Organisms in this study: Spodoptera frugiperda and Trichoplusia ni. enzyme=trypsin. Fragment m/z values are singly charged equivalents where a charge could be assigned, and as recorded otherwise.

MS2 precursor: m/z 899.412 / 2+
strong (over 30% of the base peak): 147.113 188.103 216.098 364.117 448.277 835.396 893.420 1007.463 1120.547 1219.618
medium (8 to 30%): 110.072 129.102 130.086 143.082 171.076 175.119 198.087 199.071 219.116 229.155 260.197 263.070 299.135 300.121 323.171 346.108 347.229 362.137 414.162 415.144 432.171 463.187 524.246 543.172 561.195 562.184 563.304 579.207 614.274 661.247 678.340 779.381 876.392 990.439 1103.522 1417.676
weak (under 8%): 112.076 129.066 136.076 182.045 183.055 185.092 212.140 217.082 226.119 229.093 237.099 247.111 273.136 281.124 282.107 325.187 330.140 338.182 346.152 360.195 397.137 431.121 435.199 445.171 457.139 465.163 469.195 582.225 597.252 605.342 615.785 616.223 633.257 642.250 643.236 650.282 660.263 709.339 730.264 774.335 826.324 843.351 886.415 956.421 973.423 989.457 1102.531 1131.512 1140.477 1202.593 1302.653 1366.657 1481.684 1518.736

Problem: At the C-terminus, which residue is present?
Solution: Lysine, i.e. K.

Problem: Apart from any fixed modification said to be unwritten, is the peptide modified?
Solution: Yes, oxidation on M5.

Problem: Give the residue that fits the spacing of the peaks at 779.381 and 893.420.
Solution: Gap of 114.039 observed, consistent with residue mass 114.043 for asparagine (N).

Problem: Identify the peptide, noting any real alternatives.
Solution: NTTDM(+15.99)VINNTDDTSIK
Estimated probability: 0.99
Close rivals: none

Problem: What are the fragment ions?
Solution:
ion	m/z
y9	1007.46
y10	1120.55
b2	216.10
y4	448.28
y8	893.42
y1	147.11
y11	1219.62
a2	188.10
int TDM(+15.99)	364.12
int DM(+15.99)	263.07
y5	563.30
y3	347.23
y9-NH3	990.44
y7	779.38
b4	432.17
b6-CH4SO	614.27
y1-NH3	130.09
y10-NH3	1103.52
y1-H2O	129.10
y13-CH4SO	1417.68
y2	260.20
b5	579.21
int TDM(+15.99)V	463.19
b2-H2O	198.09
b3-NH3	300.12
int DM(+15.99)V	362.14
b6-NH3	661.25
b4-H2O	414.16
b2-NH3	199.07
b5-NH3	562.18
int M(+15.99)V-CO	219.12
b3-H2O	299.14
b5-H2O	561.20
b4-NH3	415.14
y8-NH3	876.39
int TDM(+15.99)-H2O	346.11
y12-CH4SO	1302.65
b6-H2O	660.26
int NNTD	445.17
int M(+15.99)V	247.11
int M(+15.99)VI	360.20
int NNT	330.14
int TD	217.08
y12	1366.66
y13	1481.68
y14-CH4SO	1518.74
y11-NH3	1202.59
int TTDM(+15.99)	465.16
y9-H2O	989.46
y10-H2O	1102.53
b7-NH3	774.34
int NN	229.09